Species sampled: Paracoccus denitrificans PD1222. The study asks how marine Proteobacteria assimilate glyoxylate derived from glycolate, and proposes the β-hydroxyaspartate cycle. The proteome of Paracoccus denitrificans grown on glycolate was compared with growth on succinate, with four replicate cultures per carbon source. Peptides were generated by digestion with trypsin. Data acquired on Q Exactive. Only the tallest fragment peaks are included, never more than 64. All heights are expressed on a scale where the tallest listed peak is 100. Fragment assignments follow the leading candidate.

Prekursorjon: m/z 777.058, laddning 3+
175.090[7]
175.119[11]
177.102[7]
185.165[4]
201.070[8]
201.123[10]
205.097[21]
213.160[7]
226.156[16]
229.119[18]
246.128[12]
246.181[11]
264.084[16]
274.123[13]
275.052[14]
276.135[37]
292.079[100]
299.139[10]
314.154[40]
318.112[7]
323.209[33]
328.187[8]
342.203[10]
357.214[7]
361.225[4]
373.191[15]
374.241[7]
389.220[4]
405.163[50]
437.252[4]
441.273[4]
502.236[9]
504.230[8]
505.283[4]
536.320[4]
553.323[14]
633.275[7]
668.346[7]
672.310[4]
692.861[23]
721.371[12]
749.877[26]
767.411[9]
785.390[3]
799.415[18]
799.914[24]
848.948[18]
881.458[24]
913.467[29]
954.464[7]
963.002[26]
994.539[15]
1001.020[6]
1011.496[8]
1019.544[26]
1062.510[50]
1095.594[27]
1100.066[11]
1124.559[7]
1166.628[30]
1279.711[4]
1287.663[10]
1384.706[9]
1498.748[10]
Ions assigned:
292.08 b2
1062.51 y10
405.16 b3
323.21 internal-PPK
913.47 y18^2+
963.00 y19^2+
1019.54 y20^2+
749.88 y15^2+
799.91 y16^2+ iso1
692.86 y13^2+
799.42 y16^2+
229.12 internal-VE
848.95 y17^2+
264.08 a2
226.16 internal-PK
373.19 internal-C[Carbamidomethyl]LV
274.12 internal-C[Carbamidomethyl]L
246.13 internal-C[Carbamidomethyl]L-CO
721.37 y14^2+
246.18 y2
1498.75 y15
201.12 internal-VE-CO
342.20 internal-LVE
1287.66 y12
1384.71 y13
502.24 internal-C[Carbamidomethyl]LVE
504.23 b4
328.19 internal-VEV
374.24 y3
213.16 internal-LV
357.21 y3-NH3
633.28 b5
185.17 internal-LV-CO
505.28 y4
441.27 internal-LVEV
Match: MC[Carbamidomethyl]LVEVVGGPPKPAASC[Carbamidomethyl]AMQVK (very high)
Calculated mass: 2328.1462 Da | Cleavages seen: 13 of 21